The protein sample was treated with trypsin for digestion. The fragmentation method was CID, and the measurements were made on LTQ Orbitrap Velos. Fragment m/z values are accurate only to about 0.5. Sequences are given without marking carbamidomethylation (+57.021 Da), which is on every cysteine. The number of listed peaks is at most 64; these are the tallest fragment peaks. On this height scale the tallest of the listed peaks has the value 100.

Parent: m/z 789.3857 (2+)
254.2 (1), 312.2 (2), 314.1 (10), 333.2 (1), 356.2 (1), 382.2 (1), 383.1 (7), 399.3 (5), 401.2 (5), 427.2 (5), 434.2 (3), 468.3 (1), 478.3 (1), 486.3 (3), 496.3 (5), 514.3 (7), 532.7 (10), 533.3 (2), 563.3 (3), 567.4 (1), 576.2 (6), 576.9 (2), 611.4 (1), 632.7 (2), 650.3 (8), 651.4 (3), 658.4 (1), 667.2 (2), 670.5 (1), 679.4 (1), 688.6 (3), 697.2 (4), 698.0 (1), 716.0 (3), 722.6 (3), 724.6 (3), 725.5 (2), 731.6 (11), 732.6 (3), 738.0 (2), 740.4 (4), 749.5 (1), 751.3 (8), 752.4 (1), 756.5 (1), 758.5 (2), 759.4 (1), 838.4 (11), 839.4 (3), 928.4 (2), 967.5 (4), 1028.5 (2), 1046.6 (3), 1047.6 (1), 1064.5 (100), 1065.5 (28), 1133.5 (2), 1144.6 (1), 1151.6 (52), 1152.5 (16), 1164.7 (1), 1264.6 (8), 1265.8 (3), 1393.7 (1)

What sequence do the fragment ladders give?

From precursor m/z 789.3857 and charge 2+, the neutral mass comes to 1576.757 Da.

y ions in order from the C-terminus, measured from water plus a proton (19.018):
y ion 333.2: +314.2 = perhaps K/Q + W (order unknown)
y ion 434.2: +101.0 = T
y ion 563.3: +129.1 = E
y ion 650.3: +87.0 = S
y ion 751.3: +101.0 = T
y ion 838.4: +87.1 = S
y ion 967.5: +129.1 = E
y ion 1064.5: +97.0 = P
y ion 1151.6: +87.1 = S
y ion 1264.6: +113.0 = L/I
The gap from the last y ion to the whole peptide (MH+) is 313.2, which corresponds to a gap that this step does not resolve

b fragments, read from the N-terminus, starting with one proton (1.007):
b ion 314.1: +313.1 = a gap that this step does not resolve
b ion 427.2: +113.1 = L/I
b ion 514.3: +87.1 = S
b ion 740.4: +226.1 = perhaps E + P, or L/I + L/I (order unknown)
b ion 928.4: +188.0 = perhaps G + M, or S + T (order unknown)

Reading, N- to C-terminus: [313.1]LSPESTSET[314.2] (unresolved stretches are given as masses). Leu and Ile weigh the same, so both are written L.

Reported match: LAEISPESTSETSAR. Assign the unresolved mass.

The gap of 313.1 is LAE, calculated 313.164.
The gap of 314.2 is SAR, calculated 314.170.
The peptide's calculated mass is 1576.758 Da.

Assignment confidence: 99%
Annotation: 1064.5 y10; 1151.6 y11; 1065.5 y10 M+1; 1152.5 y11 M+1; 838.4 y8; 314.1 b3; 532.7 y10++; 751.3 y7; 1264.6 y12; 650.3 y6; 514.3 b5; 576.2 y11++; 496.3 b5-H2O; 427.2 b4; 399.3 a4; 697.2 y13++; 740.4 b7; 967.5 y9; 1265.8 y12 M+1; 434.2 y4; 486.3 a5; 1046.6 y10-H2O; 839.4 y8 M+1; 563.3 y5; 651.4 y6 M+1; 928.4 b9; 752.4 y7 M+1; 1047.6 y10-H2O M+1; 333.2 y3